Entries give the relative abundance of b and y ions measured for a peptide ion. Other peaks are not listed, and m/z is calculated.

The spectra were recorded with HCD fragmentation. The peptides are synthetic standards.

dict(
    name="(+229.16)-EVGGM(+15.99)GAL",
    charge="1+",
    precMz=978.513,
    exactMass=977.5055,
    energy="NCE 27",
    mz=np.array([359.213,458.281,515.303,521.239,572.324,620.307,719.360,776.381,847.418]),
    h=np.array([0.680,1.000,0.380,0.030,0.320,0.190,0.400,0.220,0.720]),
    annotation=["b1","b2","b3","y6","b4","y7","b5","b6","b7"]
)

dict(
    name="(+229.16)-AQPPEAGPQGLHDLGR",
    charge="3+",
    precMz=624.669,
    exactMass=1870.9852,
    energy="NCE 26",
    mz=np.array([175.119,232.140,299.159,301.207,345.224,355.701,384.212,429.266,448.241,460.251,496.767,525.278,526.319,560.797,597.310,673.844,706.878,710.394,722.371,752.414,764.391,767.416,820.933,823.451,849.444,880.473,895.474,992.527,1049.549,1105.584,1120.586,1162.605,1249.628,1275.689,1346.681]),
    h=np.array([0.049,0.098,0.213,0.066,0.279,0.049,0.180,0.820,0.016,0.213,1.000,0.771,0.049,0.541,0.475,0.016,0.148,0.131,0.295,0.524,0.279,0.492,0.082,0.443,0.049,0.656,0.098,0.246,0.197,0.049,0.098,0.033,0.033,0.066,0.033]),
    annotation=["y1","y2","y5 2+","b1","y3","y6 2+","y7 2+","b2","y8 2+","y4","y9 2+","y10 2+","b3","y11 2+","y5","y13 2+","b12 2+","y6","y14 2+","b5","b13 2+","y7","b14 2+","b6","b15 2+","b7","y8","y9","y10","b9","y11","b10","y12","b11","y13"]
)

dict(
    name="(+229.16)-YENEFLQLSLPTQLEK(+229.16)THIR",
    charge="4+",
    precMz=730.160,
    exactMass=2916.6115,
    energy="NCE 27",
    mz=np.array([175.119,484.623,589.023,627.380,631.709,636.319,718.426,726.430,765.362,782.972,826.488,883.030,912.430,947.060,1003.602,1025.514,1153.573]),
    h=np.array([0.020,0.070,0.020,0.020,0.030,0.030,0.010,1.000,0.250,0.150,0.620,0.340,0.320,0.230,0.050,0.150,0.080]),
    annotation=["y1","y10 3+","y13 3+","y8 2+","y14 3+","b3","y16 3+","y10 2+","b4","y11 2+","y12 2+","y13 2+","b5","y14 2+","y15 2+","b6","b7"]
)

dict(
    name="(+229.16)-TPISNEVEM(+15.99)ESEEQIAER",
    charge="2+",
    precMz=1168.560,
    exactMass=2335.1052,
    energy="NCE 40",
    mz=np.array([175.119,304.162,331.218,375.199,428.271,488.283,541.355,616.341,628.387,742.430,745.384,871.472,874.427,961.458,970.541,1090.501,1099.583]),
    h=np.array([0.490,0.060,1.000,0.150,0.030,0.110,0.200,0.230,0.100,0.110,0.160,0.210,0.080,0.220,0.120,0.090,0.100]),
    annotation=["y1","y2","b1","y3","b2","y4","b3","y5","b4","b5","y6","b6","y7","y8","b7","y9","b8"]
)

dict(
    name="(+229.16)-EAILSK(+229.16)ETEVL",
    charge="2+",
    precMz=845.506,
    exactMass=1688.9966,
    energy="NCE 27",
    mz=np.array([359.213,430.250,543.334,550.858,615.379,665.903,666.403,730.424,779.958,1034.593,1147.677,1331.798]),
    h=np.array([0.110,0.050,0.100,0.040,0.070,0.130,0.090,0.490,1.000,0.050,0.050,0.060]),
    annotation=["b1","b2","b3","b6 2+","b7 2+","b8 2+","y10 2+","b9 2+","b10 2+","y7","y8","y10"]
)

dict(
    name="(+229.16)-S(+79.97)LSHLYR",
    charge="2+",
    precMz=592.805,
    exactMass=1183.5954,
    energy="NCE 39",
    mz=np.array([175.119,338.182,367.675,397.169,424.217,451.266,588.325,675.357,788.441]),
    h=np.array([1.000,0.250,0.150,0.130,0.070,0.140,0.090,0.120,0.160]),
    annotation=["y1","y2","b4 2+","b1","b5 2+","y3","y4","y5","y6"]
)

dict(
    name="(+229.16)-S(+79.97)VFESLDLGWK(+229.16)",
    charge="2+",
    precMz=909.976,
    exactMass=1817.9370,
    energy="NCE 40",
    mz=np.array([376.276,397.169,562.355,619.377,732.461,847.488,1047.604,1323.715,1422.783]),
    h=np.array([1.000,0.230,0.210,0.620,0.720,0.200,0.190,0.130,0.100]),
    annotation=["y1","b1","y2","y3","y4","y5","y7","y9","y10"]
)